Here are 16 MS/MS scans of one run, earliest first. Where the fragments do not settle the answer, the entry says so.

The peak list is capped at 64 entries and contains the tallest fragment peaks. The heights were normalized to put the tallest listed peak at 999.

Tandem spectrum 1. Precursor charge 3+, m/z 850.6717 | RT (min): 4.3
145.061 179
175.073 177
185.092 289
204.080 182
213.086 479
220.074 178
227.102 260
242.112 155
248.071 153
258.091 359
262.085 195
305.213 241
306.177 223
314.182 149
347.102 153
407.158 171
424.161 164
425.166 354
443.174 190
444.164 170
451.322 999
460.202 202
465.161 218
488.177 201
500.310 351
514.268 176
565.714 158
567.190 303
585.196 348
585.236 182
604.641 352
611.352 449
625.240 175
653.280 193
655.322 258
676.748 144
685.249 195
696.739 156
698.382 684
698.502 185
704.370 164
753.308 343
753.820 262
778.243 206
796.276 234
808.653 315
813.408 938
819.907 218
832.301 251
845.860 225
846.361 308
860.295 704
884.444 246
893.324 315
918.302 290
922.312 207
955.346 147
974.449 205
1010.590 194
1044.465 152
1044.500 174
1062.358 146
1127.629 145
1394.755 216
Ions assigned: 451.322 is y1, 813.408 is y4, 860.295 is b7, 698.382 is y3, 213.086 is b2, 611.352 is y2, 425.166 is b4-18, 585.196 is b5-18, 846.361 is y13^2 iso1, 185.092 is a2, 753.820 is y11^2, 884.444 is y5, 305.213 is tag ion, 845.860 is y13^2, 306.177 is y2^2, 488.177 is int. PETC[+57.0215], 653.280 is y8^2, 443.174 is b4, 585.236 is int. PETC[+57.0215]P, 242.112 is int. PSG, 347.102 is int. C[+57.0215]AD, 1044.465 is y6
Best match: DPETC[+57.0215]PC[+57.0215]PSGGSC[+57.0215]TC[+57.0215]ADSC[+57.0215]K[+304.2071] (confidence 99%)
Chemical formula: C91[13C]7H157N27[15N]2O40S5 | Bonds covered: 11 of 19 | Protein match: Metallothionein-3 (MT3, P25713)

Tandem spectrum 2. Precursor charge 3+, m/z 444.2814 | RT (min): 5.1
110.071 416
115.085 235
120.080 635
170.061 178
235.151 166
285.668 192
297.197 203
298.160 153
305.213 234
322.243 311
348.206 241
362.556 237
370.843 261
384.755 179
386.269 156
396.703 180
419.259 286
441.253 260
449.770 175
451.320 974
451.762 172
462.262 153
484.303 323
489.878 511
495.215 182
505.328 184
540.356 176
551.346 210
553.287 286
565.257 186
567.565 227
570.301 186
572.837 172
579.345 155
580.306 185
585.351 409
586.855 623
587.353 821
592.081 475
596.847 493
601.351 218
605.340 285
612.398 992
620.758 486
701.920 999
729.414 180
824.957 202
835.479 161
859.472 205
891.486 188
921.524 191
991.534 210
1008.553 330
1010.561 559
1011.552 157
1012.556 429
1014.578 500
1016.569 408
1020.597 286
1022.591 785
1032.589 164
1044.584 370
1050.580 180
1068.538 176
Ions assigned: none made
Best match: unknown

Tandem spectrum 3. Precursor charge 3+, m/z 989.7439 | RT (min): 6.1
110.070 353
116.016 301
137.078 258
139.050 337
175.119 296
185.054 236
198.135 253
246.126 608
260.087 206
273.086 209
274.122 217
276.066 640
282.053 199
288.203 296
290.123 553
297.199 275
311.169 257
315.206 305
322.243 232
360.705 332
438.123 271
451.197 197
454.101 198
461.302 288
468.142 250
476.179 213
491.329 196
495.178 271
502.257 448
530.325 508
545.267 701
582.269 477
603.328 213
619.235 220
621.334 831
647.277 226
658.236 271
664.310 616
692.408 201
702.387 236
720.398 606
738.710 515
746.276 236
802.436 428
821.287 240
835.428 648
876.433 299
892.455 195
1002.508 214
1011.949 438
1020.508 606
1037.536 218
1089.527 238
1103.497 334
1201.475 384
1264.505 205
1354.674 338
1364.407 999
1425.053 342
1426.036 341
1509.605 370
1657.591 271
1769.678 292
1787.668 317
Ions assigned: 621.334 is b3, 835.428 is b5, 664.310 is y5, 720.398 is b4, 1020.508 is b7, 1201.475 is y10, 1787.668 is y15, 288.203 is y2, 175.119 is y1, 1769.678 is y15-18, 461.302 is b2, 702.387 is b4-18, 647.277 is y5-17, 603.328 is b3-18, 260.087 is int. SGD, 692.408 is a4, 892.455 is b6
Best match: [+304.2071]-GVC[+57.0215]VDGQC[+57.0215]IC[+57.0215]DS[-18.0106]EYSGDDC[+57.0215]SELR (confidence 35%); or [+304.2071]-GVC[+57.0215]VDGQC[+57.0215]IC[+57.0215]D[-18.0106]SEYSGDDC[+57.0215]SELR (confidence 25%); or [+304.2071]-GVC[+57.0215]VDGQC[+57.0215]IC[+57.0215]DSE[-18.0106]YSGDDC[+57.0215]SELR (confidence 25%)
Protein match: Tenascin-R (TNR, Q92752)

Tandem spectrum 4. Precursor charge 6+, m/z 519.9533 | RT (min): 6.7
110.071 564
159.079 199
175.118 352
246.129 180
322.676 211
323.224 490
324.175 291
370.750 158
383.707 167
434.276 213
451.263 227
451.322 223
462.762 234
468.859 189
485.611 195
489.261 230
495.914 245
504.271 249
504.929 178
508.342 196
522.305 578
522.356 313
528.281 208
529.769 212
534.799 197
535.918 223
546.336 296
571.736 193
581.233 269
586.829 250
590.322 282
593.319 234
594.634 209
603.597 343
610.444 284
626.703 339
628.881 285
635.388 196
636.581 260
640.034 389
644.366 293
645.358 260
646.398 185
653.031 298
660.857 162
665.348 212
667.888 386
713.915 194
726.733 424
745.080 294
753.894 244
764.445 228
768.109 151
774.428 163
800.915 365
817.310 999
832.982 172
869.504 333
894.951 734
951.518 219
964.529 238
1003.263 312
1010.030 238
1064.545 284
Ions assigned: 522.305 is y4, 110.071 is immonium H, 726.733 is b17^3, 175.118 is y1, 764.445 is b11^2, 451.263 is y3, 635.388 is y5, 646.398 is b9^2, 832.982 is b12^2
Best match: [+304.2071]-PIHTTILNPHVHVIGEDAAC[+57.0215]IAYIR (confidence 50%)

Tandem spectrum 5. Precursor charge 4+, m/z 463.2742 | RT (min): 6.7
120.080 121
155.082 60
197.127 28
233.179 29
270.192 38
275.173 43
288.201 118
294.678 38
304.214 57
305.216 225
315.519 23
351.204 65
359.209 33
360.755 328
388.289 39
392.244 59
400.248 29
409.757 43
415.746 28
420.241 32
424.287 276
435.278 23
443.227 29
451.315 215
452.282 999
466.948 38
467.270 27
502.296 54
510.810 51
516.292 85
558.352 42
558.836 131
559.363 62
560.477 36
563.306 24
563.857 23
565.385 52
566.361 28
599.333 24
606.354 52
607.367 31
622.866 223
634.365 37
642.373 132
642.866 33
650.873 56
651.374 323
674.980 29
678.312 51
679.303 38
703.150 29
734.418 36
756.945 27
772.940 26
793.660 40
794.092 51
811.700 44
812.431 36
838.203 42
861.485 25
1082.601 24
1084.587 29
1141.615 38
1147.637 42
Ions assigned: 452.282 is b1, 360.755 is y3^2, 651.374 is y9^2, 424.287 is a1, 305.216 is tag ion, 622.866 is y8^2, 451.315 is y1, 642.373 is y9-18^2, 558.836 is y7^2, 120.080 is immonium F, 155.082 is int. PG, 304.214 is y2^2, 502.296 is y6^2, 606.354 is b3, 409.757 is y4-17^2, 270.192 is int. LR, 734.418 is b4, 642.866 is y9-17^2
Best match: [+304.2071]-FPGQLN[-17.0265]ADLRK[+304.2071] (confidence 60%)

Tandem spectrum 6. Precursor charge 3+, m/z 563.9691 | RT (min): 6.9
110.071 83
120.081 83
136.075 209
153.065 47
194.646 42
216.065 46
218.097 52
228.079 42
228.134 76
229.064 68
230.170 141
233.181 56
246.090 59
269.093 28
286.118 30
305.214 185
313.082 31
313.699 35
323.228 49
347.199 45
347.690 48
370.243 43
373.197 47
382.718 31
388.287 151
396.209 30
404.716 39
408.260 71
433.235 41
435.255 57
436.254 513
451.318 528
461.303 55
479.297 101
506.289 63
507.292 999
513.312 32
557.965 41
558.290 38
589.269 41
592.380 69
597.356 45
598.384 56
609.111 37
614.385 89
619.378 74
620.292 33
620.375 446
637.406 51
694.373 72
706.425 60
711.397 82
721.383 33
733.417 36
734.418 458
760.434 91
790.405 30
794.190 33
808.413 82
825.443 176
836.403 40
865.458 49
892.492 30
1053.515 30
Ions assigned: 507.292 is b2, 451.318 is y1, 436.254 is b1, 734.418 is b4, 620.375 is b3, 136.075 is immonium Y, 305.214 is tag ion, 825.443 is y4, 479.297 is a2, 614.385 is y2, 808.413 is y4-17, 711.397 is y3, 228.134 is int. LN, 694.373 is y3-17, 408.260 is a1, 592.380 is a3, 706.425 is a4, 246.090 is int. NM, 218.097 is int. NM-28, 865.458 is b5, 347.690 is y3-17^2, 597.356 is y2-17, 557.965 is precursor-18^3, 558.290 is precursor-17^3
Best match: [+304.2071]-MALNMNN[-17.0265]YK[+304.2071] (confidence 70%)

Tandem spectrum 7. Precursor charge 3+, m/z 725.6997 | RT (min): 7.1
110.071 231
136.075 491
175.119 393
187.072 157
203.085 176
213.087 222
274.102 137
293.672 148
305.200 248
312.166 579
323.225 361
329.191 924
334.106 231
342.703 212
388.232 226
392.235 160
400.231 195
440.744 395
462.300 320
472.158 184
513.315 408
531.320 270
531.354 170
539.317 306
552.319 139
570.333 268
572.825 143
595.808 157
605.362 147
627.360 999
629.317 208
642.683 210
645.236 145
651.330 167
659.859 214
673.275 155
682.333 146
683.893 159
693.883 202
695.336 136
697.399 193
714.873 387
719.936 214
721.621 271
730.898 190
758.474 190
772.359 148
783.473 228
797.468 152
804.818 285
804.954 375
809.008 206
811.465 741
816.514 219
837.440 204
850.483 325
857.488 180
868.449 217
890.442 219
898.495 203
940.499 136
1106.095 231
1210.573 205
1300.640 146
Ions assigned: 627.360 is y7, 329.191 is y3, 811.465 is b4, 312.166 is y3-17, 136.075 is immonium Y, 513.315 is y5, 440.744 is b5-18^2, 175.119 is y1, 462.300 is b1, 531.320 is b2-18, 570.333 is y6, 783.473 is a4, 898.495 is b5, 400.231 is y4, 1300.640 is y14-64, 274.102 is int. SGE, 940.499 is y10-64
Best match: [+304.2071]-R[+0.9840]SYVSSGEMM[+15.9949]VGGLAPGR (confidence 50%); or [+304.2071]-R[+0.9840]SYVSSGEM[+15.9949]MVGGLAPGR (confidence 35%)
Protein match: Glial fibrillary acidic protein (GFAP, P14136)

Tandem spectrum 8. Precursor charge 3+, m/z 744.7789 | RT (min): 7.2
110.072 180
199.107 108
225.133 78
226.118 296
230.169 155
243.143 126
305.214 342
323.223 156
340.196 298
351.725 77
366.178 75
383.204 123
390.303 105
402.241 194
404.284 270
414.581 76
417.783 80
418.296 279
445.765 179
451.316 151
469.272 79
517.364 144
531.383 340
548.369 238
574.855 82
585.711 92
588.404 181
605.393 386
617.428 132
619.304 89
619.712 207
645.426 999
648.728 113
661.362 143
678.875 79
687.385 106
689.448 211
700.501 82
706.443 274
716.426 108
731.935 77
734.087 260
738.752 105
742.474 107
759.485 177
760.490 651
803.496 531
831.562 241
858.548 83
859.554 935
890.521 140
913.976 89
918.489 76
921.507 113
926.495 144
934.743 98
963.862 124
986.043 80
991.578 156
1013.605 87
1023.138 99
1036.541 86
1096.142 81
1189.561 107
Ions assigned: 859.554 is b6, 760.490 is b5, 803.496 is y5, 605.393 is y3, 305.214 is tag ion, 531.383 is b2, 418.296 is b1, 706.443 is y4, 831.562 is a6, 548.369 is y2, 689.448 is b4, 588.404 is b3, 445.765 is y6^2, 991.578 is y7, 451.316 is y1, 890.521 is y6, 383.204 is int. PQ[+0.9840]R, 199.107 is int. PT, 742.474 is b5-18, 687.385 is y10^2, 390.303 is a1, 678.875 is y10-17^2
Best match: [+304.2071]-LIGTAVPQ[+0.9840]RTSPTGPK[+304.2071] (confidence 90%)
Chemical formula: C87[13C]14H172N22[15N]4O29 | Bonds covered: 13 of 15 | Protein match: Microtubule-associated protein RP/EB family member 3 (MAPRE3, Q9UPY8)

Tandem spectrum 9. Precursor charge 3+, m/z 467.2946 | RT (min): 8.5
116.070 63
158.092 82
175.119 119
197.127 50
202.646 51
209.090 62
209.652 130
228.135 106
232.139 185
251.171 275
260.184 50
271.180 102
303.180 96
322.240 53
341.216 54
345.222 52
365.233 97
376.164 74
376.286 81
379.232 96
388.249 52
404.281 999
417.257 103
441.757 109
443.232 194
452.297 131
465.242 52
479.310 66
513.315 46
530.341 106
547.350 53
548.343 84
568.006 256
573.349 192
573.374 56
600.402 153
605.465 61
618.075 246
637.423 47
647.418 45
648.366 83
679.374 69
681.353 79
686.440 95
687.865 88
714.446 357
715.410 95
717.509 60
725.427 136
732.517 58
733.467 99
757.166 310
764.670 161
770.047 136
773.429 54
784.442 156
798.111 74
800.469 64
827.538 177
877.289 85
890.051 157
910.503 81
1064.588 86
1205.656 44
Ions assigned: 404.281 is b1, 714.446 is b4, 443.232 is y4-17, 573.349 is y5, 232.139 is y2, 827.538 is b5, 600.402 is b3, 175.119 is y1, 441.757 is y8-17^2, 303.180 is y3, 686.440 is y6, 158.092 is y1-17, 376.286 is a1, 800.469 is y7, 341.216 is int. NLL
Best match: [+304.2071]-VPVNLLR[+0.9840]AGR (confidence 90%)
Chemical formula: C56[13C]7H111N17[15N]2O16 | Bonds covered: 7 of 9 | Protein match: Cytoplasmic dynein 1 heavy chain 1 (DYNC1H1, Q14204)

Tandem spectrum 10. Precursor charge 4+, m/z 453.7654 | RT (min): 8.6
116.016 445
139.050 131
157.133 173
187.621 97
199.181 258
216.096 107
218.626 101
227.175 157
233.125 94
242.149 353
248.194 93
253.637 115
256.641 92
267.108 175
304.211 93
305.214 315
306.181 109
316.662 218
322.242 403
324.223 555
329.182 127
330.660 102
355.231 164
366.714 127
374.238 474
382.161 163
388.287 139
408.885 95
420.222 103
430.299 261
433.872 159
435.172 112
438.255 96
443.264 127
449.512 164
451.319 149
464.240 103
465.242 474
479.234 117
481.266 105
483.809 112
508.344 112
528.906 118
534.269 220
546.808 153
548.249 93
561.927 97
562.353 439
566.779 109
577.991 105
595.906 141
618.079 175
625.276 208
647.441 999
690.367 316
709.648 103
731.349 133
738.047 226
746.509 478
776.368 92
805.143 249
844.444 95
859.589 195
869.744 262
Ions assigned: 647.441 is y3, 324.223 is y3^2, 746.509 is y4, 465.242 is b1, 242.149 is int. GAI, 305.214 is tag ion, 430.299 is y5^2, 625.276 is b2, 859.589 is y5, 355.231 is int. GAII, 449.512 is precursor-17^4, 451.319 is y1, 329.182 is int. SGAI, 216.096 is int. SGA
Best match: [+304.2071]-C[+57.0215]C[+57.0215]SGAIIVLT[-18.0106]K[+304.2071] (confidence 90%)
Chemical formula: C67[13C]14H140N16[15N]4O21S2 | Bonds covered: 6 of 10 | Protein match: Pyruvate kinase PKM (PKM, P14618)

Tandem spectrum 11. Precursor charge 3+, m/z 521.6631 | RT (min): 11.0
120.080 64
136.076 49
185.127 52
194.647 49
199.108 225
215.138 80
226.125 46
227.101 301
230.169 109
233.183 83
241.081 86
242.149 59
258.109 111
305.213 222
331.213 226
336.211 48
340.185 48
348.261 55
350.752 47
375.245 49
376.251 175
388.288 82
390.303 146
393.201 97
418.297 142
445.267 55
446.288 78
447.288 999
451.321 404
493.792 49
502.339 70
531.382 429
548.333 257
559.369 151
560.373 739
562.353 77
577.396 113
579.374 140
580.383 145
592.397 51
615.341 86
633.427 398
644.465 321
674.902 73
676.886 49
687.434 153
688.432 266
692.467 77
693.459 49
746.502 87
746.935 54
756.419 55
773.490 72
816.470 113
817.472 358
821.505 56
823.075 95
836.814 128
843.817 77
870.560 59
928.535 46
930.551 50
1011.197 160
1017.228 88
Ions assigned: 447.288 is b2, 560.373 is b3, 451.321 is y1, 633.427 is y3, 817.472 is b5, 688.432 is b4, 305.213 is tag ion, 376.251 is b1, 746.502 is y4, 348.261 is a1, 930.551 is b6, 493.792 is y6-17^2
Best match: [+304.2071]-AALQELLS[-18.0106]K[+304.2071] (confidence 90%)
Chemical formula: C59[13C]14H125N13[15N]4O19 | Bonds covered: 7 of 8 | Protein match: Small ribosomal subunit protein eS25 (RPS25, P62851)

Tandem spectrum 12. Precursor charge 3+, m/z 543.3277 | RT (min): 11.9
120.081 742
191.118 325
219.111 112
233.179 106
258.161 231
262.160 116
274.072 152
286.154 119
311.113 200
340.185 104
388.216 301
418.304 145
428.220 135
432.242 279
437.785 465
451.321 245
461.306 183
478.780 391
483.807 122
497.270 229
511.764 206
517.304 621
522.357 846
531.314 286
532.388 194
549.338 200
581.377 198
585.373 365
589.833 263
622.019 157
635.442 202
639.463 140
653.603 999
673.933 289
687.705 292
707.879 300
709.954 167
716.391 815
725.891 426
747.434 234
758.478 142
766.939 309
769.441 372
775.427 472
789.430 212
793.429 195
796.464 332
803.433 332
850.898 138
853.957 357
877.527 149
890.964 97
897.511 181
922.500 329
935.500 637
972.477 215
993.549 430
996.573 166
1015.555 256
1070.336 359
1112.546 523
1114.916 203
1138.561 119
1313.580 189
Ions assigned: 522.357 is y2, 120.081 is immonium F, 775.427 is b4, 922.500 is b5, 531.314 is b2, 451.321 is y1, 747.434 is a4, 635.442 is y3, 549.338 is y7^2
Best match: [+304.2071]-PEPFFALAK[+304.2071] (confidence 99%)
Chemical formula: C67[13C]14H124N12[15N]4O18 | Bonds covered: 6 of 8 | Protein match: NAD-dependent protein deacetylase sirtuin-2 (SIRT2, Q8IXJ6)

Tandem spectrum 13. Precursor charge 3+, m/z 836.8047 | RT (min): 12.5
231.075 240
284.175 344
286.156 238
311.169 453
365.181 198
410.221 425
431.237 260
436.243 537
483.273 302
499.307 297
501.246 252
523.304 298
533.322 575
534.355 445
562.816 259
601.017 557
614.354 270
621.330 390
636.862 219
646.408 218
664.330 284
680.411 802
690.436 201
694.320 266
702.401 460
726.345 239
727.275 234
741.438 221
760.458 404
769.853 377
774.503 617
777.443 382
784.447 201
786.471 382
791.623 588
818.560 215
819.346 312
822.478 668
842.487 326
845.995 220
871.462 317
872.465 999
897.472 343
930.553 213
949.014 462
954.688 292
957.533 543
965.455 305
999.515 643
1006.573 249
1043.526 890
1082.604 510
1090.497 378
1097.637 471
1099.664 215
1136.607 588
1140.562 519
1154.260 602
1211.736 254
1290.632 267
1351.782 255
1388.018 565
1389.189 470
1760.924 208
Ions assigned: none made
Best match: unknown

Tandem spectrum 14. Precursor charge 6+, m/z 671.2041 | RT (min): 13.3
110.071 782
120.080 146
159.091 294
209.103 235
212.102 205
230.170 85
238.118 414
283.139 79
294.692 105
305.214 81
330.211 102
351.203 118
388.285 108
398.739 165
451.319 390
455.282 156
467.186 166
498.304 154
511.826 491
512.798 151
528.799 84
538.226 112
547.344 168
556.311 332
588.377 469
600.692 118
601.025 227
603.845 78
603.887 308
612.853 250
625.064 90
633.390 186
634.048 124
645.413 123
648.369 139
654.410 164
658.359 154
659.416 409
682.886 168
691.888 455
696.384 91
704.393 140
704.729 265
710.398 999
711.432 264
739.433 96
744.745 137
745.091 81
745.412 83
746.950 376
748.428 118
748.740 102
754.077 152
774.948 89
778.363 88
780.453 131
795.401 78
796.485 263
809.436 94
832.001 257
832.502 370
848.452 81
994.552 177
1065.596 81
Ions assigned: 110.071 is immonium H, 588.377 is y2, 659.416 is y3, 451.319 is y1, 159.091 is immonium W, 398.739 is y4^2, 294.692 is y2^2, 330.211 is y3^2, 305.214 is tag ion
Best match: [+304.2071]-M[+15.9949]HTISVPYSVMK[+304.2071]TC[+57.0215]PLSWVQRVHAHK[+304.2071] via the M+1 peak (confidence 45%); or [+304.2071]-MHTISVPYSVM[+15.9949]K[+304.2071]TC[+57.0215]PLSWVQRVHAHK[+304.2071] via the M+1 peak (confidence 10%)

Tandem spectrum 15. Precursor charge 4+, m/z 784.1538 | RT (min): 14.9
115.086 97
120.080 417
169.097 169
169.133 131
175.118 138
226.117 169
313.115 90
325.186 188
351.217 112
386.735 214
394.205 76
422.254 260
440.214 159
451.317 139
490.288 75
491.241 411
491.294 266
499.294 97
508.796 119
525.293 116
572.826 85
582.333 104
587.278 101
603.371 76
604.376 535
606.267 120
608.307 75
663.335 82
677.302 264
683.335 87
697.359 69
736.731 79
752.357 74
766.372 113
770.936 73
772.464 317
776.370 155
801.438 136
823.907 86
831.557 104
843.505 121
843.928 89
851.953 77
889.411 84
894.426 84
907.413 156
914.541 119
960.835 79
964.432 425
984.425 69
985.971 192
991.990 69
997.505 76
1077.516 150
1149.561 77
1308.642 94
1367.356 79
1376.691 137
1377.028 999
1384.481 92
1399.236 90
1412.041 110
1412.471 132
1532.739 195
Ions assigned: 604.376 is b2, 964.432 is y9, 120.080 is immonium F, 491.241 is y4, 772.464 is b4, 491.294 is b1, 677.302 is y6, 985.971 is y20^2, 325.186 is int. PVQ, 440.214 is int. PVQD, 907.413 is y8, 776.370 is y7, 1077.516 is y10, 175.118 is y1, 843.505 is b5, 606.267 is y5, 914.541 is b6, 766.372 is y16^2, 889.411 is y8-18, 608.307 is int. PVQDPA
Best match: [+304.2071]-WLPAAATFPVQDPASGAALGMVADC[+57.0215]GVR via the M+1 peak (confidence 99%)
Chemical formula: C133[13C]7H219N35[15N]2O40S2 | Bonds covered: 15 of 27 | Protein match: Succinate-semialdehyde dehydrogenase, mitochondrial (ALDH5A1, P51649)

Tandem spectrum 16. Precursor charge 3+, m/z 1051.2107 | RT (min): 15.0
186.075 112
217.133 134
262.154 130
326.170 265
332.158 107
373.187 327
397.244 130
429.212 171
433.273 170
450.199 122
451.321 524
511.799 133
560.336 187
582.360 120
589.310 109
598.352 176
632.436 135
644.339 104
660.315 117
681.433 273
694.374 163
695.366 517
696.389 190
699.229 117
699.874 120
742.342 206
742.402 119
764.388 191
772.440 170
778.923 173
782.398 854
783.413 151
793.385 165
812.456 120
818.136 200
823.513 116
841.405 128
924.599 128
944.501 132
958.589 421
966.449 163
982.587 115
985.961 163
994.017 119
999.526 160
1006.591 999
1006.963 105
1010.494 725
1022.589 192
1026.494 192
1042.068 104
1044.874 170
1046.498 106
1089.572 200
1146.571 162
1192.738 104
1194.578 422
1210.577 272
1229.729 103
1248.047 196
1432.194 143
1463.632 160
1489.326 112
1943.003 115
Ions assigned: 782.398 is b4, 1010.494 is b6, 451.321 is y1, 695.366 is b3, 1194.578 is b8, 958.589 is y6-64, 373.187 is int. PFQ, 326.170 is int. PLD, 1022.589 is y6, 764.388 is b4-18, 598.352 is y2, 429.212 is int. PSPF, 1044.874 is precursor-18^3, 433.273 is b1, 511.799 is y6^2, 812.456 is y4, 332.158 is int. SPF
Best match: [+304.2071]-QFDSPMPSPFQGGSFTLPLDVM[+15.9949]K[+304.2071] via the M+1 peak (confidence 60%); or [+304.2071]-QFDSPMPSPFQGGSFTLP[+15.9949]LDVMK[+304.2071] via the M+1 peak (confidence 10%); or [+304.2071]-QFDSPMPSP[+15.9949]FQGGSFTLPLDVMK[+304.2071] via the M+1 peak (confidence 10%)

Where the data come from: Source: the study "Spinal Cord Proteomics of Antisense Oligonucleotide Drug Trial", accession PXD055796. Organism: Homo sapiens. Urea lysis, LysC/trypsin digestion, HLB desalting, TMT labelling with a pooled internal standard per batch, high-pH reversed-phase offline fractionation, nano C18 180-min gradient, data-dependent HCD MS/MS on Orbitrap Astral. Conditions of this sample: run type: fraction series; material: spinal cord tissue; extract: high-pH reversed-phase peptide fraction; fraction: 23. Proteolytic enzyme: trypsin. Acquisition details: instrument Orbitrap Astral, fragmentation HCD.